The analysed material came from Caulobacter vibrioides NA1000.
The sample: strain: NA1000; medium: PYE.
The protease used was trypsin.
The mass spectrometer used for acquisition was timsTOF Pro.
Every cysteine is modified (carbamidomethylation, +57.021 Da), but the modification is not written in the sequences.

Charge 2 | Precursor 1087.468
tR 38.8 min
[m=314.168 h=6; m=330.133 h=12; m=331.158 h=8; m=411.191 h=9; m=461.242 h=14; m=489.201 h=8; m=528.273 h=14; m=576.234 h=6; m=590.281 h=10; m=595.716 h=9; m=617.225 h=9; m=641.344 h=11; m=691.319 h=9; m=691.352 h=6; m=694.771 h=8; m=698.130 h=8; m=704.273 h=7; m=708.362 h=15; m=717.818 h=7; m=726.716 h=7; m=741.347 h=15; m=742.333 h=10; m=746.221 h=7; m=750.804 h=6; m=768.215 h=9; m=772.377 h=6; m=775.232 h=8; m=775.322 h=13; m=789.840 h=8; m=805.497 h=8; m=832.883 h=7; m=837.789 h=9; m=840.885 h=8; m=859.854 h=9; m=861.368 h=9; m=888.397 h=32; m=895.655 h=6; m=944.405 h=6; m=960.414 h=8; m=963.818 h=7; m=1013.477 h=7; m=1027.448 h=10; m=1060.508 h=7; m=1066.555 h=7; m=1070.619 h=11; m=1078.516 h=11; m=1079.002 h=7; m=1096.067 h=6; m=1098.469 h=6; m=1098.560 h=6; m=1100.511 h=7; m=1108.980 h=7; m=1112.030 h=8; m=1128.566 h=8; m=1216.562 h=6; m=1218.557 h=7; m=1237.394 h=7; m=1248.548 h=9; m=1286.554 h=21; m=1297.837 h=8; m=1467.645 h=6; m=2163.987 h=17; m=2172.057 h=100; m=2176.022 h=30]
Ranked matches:
- EATGESEALPDFDAPPSEPNT | 85%
Molecular formula: C92H136N22O39
Theoretical neutral mass: 2172.9335 Da
Backbone bonds with an ion: 5 of 20
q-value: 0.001
Protein: Outer membrane lipoprotein (CCNA_03806, A0A0H3CCK7)
Residues: 259-279
Specificity: one end was not made by the enzyme
Order not fixed by the main ion series: E1-E7, P10-A14, P15-E18, P19-T21
Identified fragments:
331.16: y3
741.35: y7
1286.55: y12
704.27: b7
775.32: b8
888.40: b9